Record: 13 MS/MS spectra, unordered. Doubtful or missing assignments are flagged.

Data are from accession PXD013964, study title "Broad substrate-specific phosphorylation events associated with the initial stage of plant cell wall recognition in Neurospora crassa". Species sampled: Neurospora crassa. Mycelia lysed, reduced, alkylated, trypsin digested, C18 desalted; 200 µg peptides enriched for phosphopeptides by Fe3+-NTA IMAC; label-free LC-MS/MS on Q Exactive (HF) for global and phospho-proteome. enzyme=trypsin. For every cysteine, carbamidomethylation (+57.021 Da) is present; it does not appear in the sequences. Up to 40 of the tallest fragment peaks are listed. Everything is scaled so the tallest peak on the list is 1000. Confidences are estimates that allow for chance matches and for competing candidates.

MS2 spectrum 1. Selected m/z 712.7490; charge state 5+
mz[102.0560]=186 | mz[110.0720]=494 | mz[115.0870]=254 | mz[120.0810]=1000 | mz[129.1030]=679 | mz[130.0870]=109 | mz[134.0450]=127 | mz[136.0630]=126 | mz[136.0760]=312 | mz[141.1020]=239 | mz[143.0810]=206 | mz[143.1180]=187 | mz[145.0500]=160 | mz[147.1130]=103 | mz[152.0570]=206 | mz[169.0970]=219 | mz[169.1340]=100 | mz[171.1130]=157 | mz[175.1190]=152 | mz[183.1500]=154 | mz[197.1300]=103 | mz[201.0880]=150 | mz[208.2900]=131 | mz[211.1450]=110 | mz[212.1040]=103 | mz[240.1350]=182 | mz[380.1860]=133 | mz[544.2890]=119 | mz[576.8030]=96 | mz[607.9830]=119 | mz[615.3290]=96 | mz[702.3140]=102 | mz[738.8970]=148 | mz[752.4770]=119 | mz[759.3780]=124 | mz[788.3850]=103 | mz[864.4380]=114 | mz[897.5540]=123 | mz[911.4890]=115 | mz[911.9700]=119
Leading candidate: unknown

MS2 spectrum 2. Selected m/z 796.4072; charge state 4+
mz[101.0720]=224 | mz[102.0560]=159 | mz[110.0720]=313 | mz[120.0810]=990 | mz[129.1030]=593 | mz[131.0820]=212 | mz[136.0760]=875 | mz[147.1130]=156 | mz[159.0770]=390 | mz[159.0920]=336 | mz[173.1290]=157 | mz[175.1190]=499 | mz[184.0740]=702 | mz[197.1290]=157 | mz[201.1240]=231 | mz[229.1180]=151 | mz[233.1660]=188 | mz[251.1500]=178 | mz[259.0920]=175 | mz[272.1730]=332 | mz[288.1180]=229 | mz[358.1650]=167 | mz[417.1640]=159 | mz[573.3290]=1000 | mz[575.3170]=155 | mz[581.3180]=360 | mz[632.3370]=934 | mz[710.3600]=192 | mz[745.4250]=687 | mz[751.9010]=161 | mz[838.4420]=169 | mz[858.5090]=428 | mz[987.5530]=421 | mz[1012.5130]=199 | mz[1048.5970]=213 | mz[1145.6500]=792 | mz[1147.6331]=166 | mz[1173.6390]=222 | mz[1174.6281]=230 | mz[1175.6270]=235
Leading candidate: TSANLQNAIQFDNFIDEIPPIKEPAHTR as its M+3 isotope
Probability correct: 0.25
Alternative assignments: TSANLQN[Deamidated]AIQFDNFIDEIPPIKEPAHTR as its M+2 isotope, probability 0.20; TSAN[Deamidated]LQNAIQFDNFIDEIPPIKEPAHTR as its M+2 isotope, probability 0.20; TSANLQNAIQFDN[Deamidated]FIDEIPPIKEPAHTR as its M+2 isotope, probability 0.15; something else, probability 0.20
Deamidation and a 13C precursor both add about 1 Da.
Ion assignments under the best match:
101.0720 → imm(Q)
102.0560 → imm(E)
110.0720 → imm(H)
120.0810 → imm(F)
175.1190 → y(1)
358.1650 → internal IDE
573.3290 → y(10)^2
581.3180 → y(5)
710.3600 → y(6)
751.9010 → y(13)^2
838.4420 → y(7)
1048.5970 → y(9)
1145.6500 → y(10)

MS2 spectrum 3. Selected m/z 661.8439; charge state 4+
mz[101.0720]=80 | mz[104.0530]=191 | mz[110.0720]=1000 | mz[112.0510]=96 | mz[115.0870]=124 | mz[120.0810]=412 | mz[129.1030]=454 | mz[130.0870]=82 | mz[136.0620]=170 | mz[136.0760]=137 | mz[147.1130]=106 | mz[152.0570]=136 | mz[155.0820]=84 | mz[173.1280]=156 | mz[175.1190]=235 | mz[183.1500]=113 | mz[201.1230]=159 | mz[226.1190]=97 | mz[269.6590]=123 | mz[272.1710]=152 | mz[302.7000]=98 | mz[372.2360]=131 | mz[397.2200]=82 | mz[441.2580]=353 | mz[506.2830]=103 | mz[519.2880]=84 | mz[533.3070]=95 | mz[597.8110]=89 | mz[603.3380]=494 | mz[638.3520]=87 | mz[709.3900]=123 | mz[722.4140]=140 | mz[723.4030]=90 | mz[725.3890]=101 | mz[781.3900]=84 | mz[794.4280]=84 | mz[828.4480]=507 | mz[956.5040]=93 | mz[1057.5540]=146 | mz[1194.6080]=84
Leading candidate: IPVDVNAMN[Deamidated]IDLMSISSHKIYGPK as its M+1 isotope
Probability correct: 0.35
Alternative assignments: something else, probability 0.65
Ion assignments:
104.0530 → imm(M)
110.0720 → imm(H)
129.1030 → y(1)-H2O
130.0870 → y(1)-NH3
136.0760 → imm(Y)
147.1130 → y(1)
183.1500 → a(2)
638.3520 → b(6)
709.3900 → b(7)

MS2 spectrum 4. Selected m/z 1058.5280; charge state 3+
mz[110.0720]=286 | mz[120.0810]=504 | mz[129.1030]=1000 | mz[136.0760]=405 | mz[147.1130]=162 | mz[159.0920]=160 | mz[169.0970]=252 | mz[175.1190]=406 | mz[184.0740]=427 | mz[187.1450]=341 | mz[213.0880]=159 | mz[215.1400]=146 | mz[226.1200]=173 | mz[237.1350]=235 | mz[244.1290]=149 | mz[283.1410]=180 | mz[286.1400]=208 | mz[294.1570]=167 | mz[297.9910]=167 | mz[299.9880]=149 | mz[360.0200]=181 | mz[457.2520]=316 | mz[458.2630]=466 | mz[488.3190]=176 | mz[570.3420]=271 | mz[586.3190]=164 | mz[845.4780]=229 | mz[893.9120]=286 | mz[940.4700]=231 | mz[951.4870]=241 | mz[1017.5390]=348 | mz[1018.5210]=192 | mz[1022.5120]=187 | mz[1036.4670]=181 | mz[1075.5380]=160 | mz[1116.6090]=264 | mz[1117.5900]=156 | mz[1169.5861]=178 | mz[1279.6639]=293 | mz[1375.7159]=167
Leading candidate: TLKDPANVNNCIEYFLYVGDKNDSLIR as its M+2 isotope
Probability correct: 0.30
Alternative assignments: TLKDPANVN[Deamidated]NCIEYFLYVGDKNDSLIR as its M+1 isotope, probability 0.20; TLKDPANVNN[Deamidated]CIEYFLYVGDKNDSLIR as its M+1 isotope, probability 0.20; TLKDPAN[Deamidated]VNNCIEYFLYVGDKNDSLIR as its M+1 isotope, probability 0.15
Deamidation and a 13C precursor both add about 1 Da.
Protein match: A-pheromone processing metallopeptidase Ste23 (NCU00481, Q7RWU6)
Ion assignments under the best match:
120.0810 → imm(F)
136.0760 → imm(Y)
175.1190 → y(1)
187.1450 → a(2)
215.1400 → b(2)
283.1410 → internal PAN
458.2630 → b(4)
488.3190 → y(4)
586.3190 → y(5)-NH3
845.4780 → y(7)
1017.5390 → y(9)
1116.6090 → y(10)
1279.6639 → y(11)
1375.7159 → y(12)-NH3

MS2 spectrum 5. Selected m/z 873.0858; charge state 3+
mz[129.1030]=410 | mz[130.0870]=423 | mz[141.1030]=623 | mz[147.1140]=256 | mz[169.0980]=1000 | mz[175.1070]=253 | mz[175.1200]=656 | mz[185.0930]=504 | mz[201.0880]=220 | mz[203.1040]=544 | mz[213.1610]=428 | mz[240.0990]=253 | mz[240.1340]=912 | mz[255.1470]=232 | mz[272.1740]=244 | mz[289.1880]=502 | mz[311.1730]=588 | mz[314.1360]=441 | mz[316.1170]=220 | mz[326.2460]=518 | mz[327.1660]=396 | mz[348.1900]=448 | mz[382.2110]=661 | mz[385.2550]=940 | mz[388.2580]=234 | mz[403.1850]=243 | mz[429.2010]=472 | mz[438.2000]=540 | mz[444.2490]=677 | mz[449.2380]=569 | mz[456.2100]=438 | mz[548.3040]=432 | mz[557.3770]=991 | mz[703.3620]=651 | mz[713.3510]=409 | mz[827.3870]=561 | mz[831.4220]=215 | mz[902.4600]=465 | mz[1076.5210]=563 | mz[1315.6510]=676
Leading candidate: TTEAAPAAAASTEQPAASSAQGEEVAAK as its M+2 isotope
Probability correct: 0.85
Alternative assignments: something else, probability 0.15
Mods: none; Molecular formula: C107H175N31O45; Protein match: SAP domain-containing protein (NCU11259, A7UWA9)
Ion assignments:
129.1030 → y(1)-H2O
130.0870 → y(1)-NH3
147.1140 → y(1)
175.1070 → a(2)
185.0930 → b(2)-H2O
203.1040 → b(2)
240.1340 → internal AAP
289.1880 → y(3)
311.1730 → internal AAPA
314.1360 → b(3)-H2O
316.1170 → internal GEE
327.1660 → internal PAAS
382.2110 → internal PAAAA
388.2580 → y(4)
403.1850 → b(4)
429.2010 → internal EEVA
456.2100 → b(5)-H2O
703.3620 → y(7)
713.3510 → b(8)
831.4220 → y(8)
902.4600 → y(9)
1076.5210 → y(11)
1315.6510 → y(14)

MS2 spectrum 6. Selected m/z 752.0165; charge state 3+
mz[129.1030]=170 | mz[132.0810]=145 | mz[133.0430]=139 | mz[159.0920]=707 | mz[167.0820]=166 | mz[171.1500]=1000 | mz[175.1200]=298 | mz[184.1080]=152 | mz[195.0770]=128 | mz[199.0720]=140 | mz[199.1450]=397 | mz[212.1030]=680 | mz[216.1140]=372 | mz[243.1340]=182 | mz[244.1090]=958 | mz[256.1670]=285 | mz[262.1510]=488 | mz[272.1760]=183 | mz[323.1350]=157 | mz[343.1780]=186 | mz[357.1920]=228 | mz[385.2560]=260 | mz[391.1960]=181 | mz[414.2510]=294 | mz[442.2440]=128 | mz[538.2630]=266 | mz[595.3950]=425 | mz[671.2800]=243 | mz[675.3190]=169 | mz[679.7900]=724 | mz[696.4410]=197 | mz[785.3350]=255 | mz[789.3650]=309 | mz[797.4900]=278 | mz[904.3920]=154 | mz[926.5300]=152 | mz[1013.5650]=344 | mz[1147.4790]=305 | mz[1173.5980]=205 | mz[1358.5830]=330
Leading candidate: VVGWIEPNPNGGEDNHFESR as its M+1 isotope
Probability correct: 0.99
Mods: none; Molecular formula: C98H141N29O33; Protein match: Elongation factor G, mitochondrial (mef1, Q7SH14)
Ion assignments:
159.0920 → imm(W)
171.1500 → a(2)
175.1200 → y(1)
184.1080 → internal PN-CO
199.1450 → b(2)
212.1030 → internal PN
216.1140 → internal GW-CO
243.1340 → internal IE
244.1090 → internal GW
256.1670 → b(3)
262.1510 → y(2)
343.1780 → internal VGW
357.1920 → internal GWI
391.1960 → y(3)
414.2510 → a(4)
442.2440 → b(4)
538.2630 → y(4)
671.2800 → y(12)-NH3^2
675.3190 → y(5)
679.7900 → y(12)^2
785.3350 → y(14)^2
789.3650 → y(6)
904.3920 → y(7)
1147.4790 → y(10)
1358.5830 → y(12)

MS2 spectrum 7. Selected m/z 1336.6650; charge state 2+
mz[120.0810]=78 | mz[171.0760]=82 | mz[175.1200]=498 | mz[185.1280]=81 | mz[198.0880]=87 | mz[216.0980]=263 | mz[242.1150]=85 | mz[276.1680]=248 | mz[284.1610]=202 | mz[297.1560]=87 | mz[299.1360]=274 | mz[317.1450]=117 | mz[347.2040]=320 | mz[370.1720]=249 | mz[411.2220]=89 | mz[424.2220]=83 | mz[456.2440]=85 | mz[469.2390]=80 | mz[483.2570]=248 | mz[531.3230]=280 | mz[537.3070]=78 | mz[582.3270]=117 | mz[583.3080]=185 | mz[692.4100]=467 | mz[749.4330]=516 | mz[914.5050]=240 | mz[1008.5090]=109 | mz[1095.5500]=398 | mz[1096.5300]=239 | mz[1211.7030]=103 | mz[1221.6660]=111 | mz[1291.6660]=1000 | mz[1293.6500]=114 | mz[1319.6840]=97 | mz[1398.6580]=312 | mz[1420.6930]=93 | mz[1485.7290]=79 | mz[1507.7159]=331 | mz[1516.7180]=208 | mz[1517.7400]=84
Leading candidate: LATNTVGSFCLSEPVSGSDAFALATR as its M+1 isotope
Probability correct: 0.90
Mods: only the fixed ones; Molecular formula: C115H183N31O40S; Protein match: Short/branched chain specific acyl-CoA dehydrogenase, mitochondrial (NCU06543, Q7S9I3)
Ion assignments:
120.0810 → imm(F)
175.1200 → y(1)
185.1280 → b(2)
198.0880 → internal TN-H2O
216.0980 → internal TN
276.1680 → y(2)
284.1610 → internal PVS
299.1360 → internal TNT-H2O
317.1450 → internal TNT
347.2040 → y(3)
483.2570 → b(5)-H2O
531.3230 → y(5)
582.3270 → b(6)-H2O
583.3080 → b(6)-NH3
749.4330 → y(7)
1008.5090 → y(10)
1095.5500 → y(11)
1291.6660 → y(13)
1420.6930 → y(14)
1507.7159 → y(15)

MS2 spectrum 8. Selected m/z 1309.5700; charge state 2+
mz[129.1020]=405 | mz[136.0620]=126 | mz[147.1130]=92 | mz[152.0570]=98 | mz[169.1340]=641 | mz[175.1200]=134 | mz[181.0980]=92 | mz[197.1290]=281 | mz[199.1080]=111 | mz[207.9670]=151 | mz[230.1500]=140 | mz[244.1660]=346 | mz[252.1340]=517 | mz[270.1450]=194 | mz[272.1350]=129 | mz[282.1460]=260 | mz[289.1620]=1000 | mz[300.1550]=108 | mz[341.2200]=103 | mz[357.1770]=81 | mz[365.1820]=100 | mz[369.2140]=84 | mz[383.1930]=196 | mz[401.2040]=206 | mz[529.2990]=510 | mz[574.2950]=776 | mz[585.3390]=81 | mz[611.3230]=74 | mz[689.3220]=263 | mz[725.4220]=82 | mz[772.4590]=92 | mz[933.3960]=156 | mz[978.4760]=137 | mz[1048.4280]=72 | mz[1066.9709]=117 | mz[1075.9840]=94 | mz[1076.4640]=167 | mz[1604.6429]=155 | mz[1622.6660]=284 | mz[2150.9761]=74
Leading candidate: ATPVPTTTKPASYSS[Phospho]DEDDGIDNR as its M+1 isotope
Probability correct: 0.35
Alternative assignments: ATPVPTTTKPAS[Phospho]YSSDEDDGIDNR as its M+1 isotope, probability 0.25; ATPVPTTTKPASYS[Phospho]SDEDDGIDNR as its M+1 isotope, probability 0.20; something else, probability 0.20
Same sequence; the site is what is uncertain.
Protein match: Uncharacterized protein (NCU03083, Q7SDS7)
Ion assignments under the best match:
169.1340 → internal PV-CO
175.1200 → y(1)
181.0980 → internal TP-H2O
197.1290 → internal PV
199.1080 → internal TP
230.1500 → internal TK
252.1340 → b(3)-H2O
270.1450 → b(3)
272.1350 → y(2)-NH3
282.1460 → internal PTT-H2O
289.1620 → y(2)
300.1550 → internal PTT
341.2200 → a(4)
369.2140 → b(4)
401.2040 → internal PTTT
529.2990 → internal PTTTK
574.2950 → y(5)
689.3220 → y(6)
933.3960 → y(8)
1048.4280 → y(9)
1075.9840 → y(20)-H3PO4^2
1622.6660 → y(15)-H3PO4

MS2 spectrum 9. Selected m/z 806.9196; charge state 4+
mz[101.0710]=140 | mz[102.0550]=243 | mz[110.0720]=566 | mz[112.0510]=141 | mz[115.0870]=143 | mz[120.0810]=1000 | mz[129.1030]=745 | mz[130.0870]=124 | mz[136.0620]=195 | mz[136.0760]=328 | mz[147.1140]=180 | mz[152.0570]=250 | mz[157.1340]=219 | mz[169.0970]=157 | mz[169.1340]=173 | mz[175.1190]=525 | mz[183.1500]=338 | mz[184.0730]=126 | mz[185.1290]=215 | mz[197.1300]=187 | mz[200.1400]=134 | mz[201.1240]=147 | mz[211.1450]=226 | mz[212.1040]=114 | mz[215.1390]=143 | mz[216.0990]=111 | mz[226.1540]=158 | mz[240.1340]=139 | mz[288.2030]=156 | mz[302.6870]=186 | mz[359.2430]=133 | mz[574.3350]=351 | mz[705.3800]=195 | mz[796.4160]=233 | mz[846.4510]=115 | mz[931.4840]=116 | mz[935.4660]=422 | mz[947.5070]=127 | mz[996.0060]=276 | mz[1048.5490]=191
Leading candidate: KPLGS[Phospho]PTSLLHPSPVVNGEIAIETMSQALR as its M+2 isotope
Probability correct: 0.55
Alternative assignments: KPLGSPTSLLHPS[Phospho]PVVNGEIAIETMSQALR as its M+2 isotope, probability 0.20; KPLGSPTS[Phospho]LLHPSPVVNGEIAIETMSQALR as its M+2 isotope, probability 0.10; KPLGSPT[Phospho]SLLHPSPVVNGEIAIETMSQALR as its M+2 isotope, probability 0.05
Same sequence; the site is what is uncertain.
Protein match: Uncharacterized protein (NCU04227, Q1K6U6)
Ion assignments under the best match:
101.0710 → imm(Q)
102.0550 → imm(E)
110.0720 → imm(H)
175.1190 → y(1)
226.1540 → b(2)
288.2030 → y(2)
359.2430 → y(3)
574.3350 → y(5)
705.3800 → y(6)
796.4160 → b(15)^2
931.4840 → b(18)^2
935.4660 → y(8)
996.0060 → b(19)^2
1048.5490 → y(9)

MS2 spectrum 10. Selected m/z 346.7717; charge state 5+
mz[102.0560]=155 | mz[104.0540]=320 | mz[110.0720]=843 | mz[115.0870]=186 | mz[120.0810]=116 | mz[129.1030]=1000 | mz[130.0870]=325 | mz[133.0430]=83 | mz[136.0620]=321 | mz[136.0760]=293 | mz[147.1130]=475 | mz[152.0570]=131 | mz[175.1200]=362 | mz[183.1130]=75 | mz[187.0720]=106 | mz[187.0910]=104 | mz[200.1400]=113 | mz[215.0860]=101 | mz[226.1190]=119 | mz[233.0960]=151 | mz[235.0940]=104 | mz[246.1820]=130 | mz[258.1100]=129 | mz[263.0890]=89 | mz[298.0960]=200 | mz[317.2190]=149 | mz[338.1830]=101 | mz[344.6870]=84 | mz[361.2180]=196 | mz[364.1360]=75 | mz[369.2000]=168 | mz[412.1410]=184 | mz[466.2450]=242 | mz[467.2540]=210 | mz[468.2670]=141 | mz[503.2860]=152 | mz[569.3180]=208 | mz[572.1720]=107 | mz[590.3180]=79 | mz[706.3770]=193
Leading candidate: LCHNCIPQHTVGHR as its M+1 isotope
Probability correct: 0.90
Mods: only the fixed ones; Molecular formula: C71H113N27O20S2; Protein match: Protoporphyrinogen oxidase (NCU16396, V5IQT0)
Ion assignments:
110.0720 → imm(H)
133.0430 → imm(C(cam))
175.1200 → y(1)
338.1830 → internal HTV
344.6870 → y(6)-H2O^2
369.2000 → y(3)
412.1410 → internal CHN
466.2450 → y(8)^2
468.2670 → y(4)
569.3180 → y(5)
572.1720 → internal CHNC
706.3770 → y(6)

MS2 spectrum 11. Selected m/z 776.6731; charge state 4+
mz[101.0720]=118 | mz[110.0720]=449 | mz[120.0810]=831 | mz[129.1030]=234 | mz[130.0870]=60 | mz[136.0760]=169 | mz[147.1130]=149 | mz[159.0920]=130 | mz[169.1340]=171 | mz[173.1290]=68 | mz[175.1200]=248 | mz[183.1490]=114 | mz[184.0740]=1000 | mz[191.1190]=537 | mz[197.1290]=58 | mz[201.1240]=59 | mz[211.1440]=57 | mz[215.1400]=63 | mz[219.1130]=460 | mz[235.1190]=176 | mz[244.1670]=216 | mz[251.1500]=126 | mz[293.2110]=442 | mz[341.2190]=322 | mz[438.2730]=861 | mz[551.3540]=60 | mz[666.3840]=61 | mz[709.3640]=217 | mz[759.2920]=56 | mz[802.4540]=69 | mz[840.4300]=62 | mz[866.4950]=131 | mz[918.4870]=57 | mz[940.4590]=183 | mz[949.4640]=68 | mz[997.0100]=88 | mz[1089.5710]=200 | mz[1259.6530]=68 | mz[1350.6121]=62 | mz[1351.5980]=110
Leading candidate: CPSKLDCFTAAVPHIVTLLLSLDIPPPK as its M+1 isotope
Probability correct: 0.90
Mods: only the fixed ones; Molecular formula: C142H232N34O39S2; Protein match: RIC8 (ric8, Q7SD74)
Ion assignments:
110.0720 → imm(H)
120.0810 → imm(F)
129.1030 → y(1)-H2O
130.0870 → y(1)-NH3
147.1130 → y(1)
169.1340 → internal VP-CO
173.1290 → internal VT-CO
183.1490 → internal IP-CO
197.1290 → internal VP
201.1240 → internal VT
211.1440 → internal IP
215.1400 → internal TL
235.1190 → internal PH
244.1670 → y(2)
251.1500 → internal HI
341.2190 → y(3)
438.2730 → y(4)
551.3540 → y(5)
666.3840 → y(6)
866.4950 → y(8)
940.4590 → b(17)-H2O^2
949.4640 → b(17)^2
997.0100 → b(18)-H2O^2
1350.6121 → b(12)

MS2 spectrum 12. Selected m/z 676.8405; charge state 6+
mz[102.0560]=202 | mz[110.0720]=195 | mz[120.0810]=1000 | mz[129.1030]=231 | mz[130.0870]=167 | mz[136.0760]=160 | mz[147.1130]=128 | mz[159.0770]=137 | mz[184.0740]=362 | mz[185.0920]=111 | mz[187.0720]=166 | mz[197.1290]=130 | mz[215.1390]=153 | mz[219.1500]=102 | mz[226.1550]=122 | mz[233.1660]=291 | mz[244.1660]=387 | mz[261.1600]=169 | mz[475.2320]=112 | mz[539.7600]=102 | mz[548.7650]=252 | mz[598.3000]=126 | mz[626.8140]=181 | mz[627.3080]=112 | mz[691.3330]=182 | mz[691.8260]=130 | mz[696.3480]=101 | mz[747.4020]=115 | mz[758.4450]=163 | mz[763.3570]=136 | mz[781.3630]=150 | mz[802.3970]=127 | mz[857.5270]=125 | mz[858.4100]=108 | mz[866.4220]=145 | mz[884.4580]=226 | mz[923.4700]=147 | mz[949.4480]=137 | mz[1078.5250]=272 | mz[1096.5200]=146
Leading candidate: ELHHTYPAFVGELITTSAELLQTLSSHPDAEKMYPK as its M+2 isotope
Probability correct: 0.70
Alternative assignments: ELHHTYPAFVGELITTSAELLQ[Deamidated]TLSSHPDAEKMYPK as its M+1 isotope, probability 0.20
Deamidation and a 13C precursor both add about 1 Da.
Protein match: Fatty acid synthase subunit beta (cel-2, V5IMJ4)
Ion assignments under the best match:
102.0560 → a(1)
110.0720 → imm(H)
120.0810 → imm(F)
129.1030 → y(1)-H2O
130.0870 → y(1)-NH3
136.0760 → imm(Y)
147.1130 → y(1)
159.0770 → internal SA
187.0720 → internal GE
215.1390 → a(2)
226.1550 → y(2)-H2O
244.1660 → y(2)
475.2320 → b(8)^2
539.7600 → y(9)^2
548.7650 → b(9)^2
598.3000 → b(10)^2
626.8140 → b(11)^2
691.3330 → b(12)^2
696.3480 → y(18)^3
763.3570 → b(6)-H2O
781.3630 → b(6)
802.3970 → y(14)^2
866.4220 → y(15)^2
949.4480 → b(8)
1078.5250 → y(9)
1096.5200 → b(9)

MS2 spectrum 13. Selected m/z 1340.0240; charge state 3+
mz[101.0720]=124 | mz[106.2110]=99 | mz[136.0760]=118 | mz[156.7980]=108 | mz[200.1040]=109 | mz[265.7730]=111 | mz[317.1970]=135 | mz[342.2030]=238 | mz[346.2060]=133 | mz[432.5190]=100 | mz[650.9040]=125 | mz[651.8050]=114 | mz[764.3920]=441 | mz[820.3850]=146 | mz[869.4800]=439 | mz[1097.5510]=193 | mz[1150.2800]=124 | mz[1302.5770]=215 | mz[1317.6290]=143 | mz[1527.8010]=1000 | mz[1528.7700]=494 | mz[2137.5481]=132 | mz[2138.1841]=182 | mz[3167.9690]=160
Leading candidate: SVGNYIADPDGNVLLDVYAQIASIPIGYNNPVLQDAAR as its M+2 isotope
Probability correct: 0.60
Alternative assignments: something else, probability 0.40
Ion assignments:
101.0720 → imm(Q)
136.0760 → imm(Y)
200.1040 → internal AQ
317.1970 → y(3)
342.2030 → internal LLD
764.3920 → y(14)^2
820.3850 → b(8)
869.4800 → y(8)
1097.5510 → y(10)
1302.5770 → b(13)
1317.6290 → y(12)
1527.8010 → y(14)
1528.7700 → b(15)